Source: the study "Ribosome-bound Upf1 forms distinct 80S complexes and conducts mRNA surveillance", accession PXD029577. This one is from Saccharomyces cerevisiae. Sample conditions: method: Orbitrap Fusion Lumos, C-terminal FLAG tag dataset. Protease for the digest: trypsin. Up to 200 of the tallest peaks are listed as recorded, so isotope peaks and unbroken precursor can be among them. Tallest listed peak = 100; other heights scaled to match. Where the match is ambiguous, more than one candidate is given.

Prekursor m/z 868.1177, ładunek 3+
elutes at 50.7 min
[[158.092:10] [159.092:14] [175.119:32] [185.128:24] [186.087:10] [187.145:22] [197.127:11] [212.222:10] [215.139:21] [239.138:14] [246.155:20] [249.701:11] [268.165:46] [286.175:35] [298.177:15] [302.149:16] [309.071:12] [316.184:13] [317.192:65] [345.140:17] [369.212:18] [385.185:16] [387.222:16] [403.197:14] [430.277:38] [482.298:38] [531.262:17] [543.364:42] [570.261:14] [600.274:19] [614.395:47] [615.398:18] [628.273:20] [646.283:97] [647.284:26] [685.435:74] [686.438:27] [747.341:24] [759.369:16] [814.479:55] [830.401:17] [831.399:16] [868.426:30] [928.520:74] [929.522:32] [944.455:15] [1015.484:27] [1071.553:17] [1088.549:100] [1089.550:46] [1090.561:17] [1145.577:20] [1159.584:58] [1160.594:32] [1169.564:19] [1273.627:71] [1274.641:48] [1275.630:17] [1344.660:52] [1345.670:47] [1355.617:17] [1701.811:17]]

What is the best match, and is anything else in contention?
LATLTPGFTGADIANAC[Carbamidomethyl]NEAALIAAR [very high, 98%]

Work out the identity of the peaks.
175.119: y1; 246.155: y2; 317.192: y3; 430.277: y4; 543.364: y5; 614.395: y6; 685.435: y7; 814.479: y8; 928.520: y9; 1088.549: y10; 1159.584: y11; 1273.627: y12; 1344.660: y13; 185.128: b2; 286.175: b3; 1145.577: b12; 158.092: y1-NH3; 268.165: b3-H2O; 482.298: b5-H2O; 186.087: AN internal; 187.145: TL-CO internal; 197.127: TL-H2O internal; 215.139: TL internal; 298.177: TLT-H2O internal; 302.149: PGF internal; 316.184: TLT internal; 345.140: TGAD internal; 369.212: LTPG internal; 387.222: ATLT internal; 403.197: TPGF internal; 615.398: y6 M+1; 686.438: y7 M+1; 929.522: y9 M+1; 1089.550: y10 M+1; 1090.561: y10 M+2; 1160.594: y11 M+1; 1274.641: y12 M+1; 1345.670: y13 M+1

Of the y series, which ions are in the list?
y1, y2, y3, y4, y5, y6, y7, y8, y9, y10, y11, y12 and y13.